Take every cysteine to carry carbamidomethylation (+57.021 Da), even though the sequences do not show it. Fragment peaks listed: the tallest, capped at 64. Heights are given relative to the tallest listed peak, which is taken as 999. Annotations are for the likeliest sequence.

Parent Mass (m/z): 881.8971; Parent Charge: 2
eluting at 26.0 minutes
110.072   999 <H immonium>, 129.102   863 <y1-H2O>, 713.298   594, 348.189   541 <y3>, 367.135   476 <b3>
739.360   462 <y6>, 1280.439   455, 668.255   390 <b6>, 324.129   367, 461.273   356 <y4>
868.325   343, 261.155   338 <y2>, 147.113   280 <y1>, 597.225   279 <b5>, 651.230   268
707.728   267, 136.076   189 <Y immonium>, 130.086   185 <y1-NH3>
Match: (carb)-GEHTEAEGGIYDISNK [0.85]; none of these [0.15]
PTMs: carbamylation on the N-terminus; Monoisotopic mass: 1761.7806 Da; Matched intensity: 70%; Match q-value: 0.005; Neutral mass: 1761.780 Da; Stretches of unproven order: G1-H3, T4-E5, E7-I10, Y11-D12

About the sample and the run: Biological source: Apis mellifera. Cleaved with trypsin. Instrument for these spectra: Q Exactive.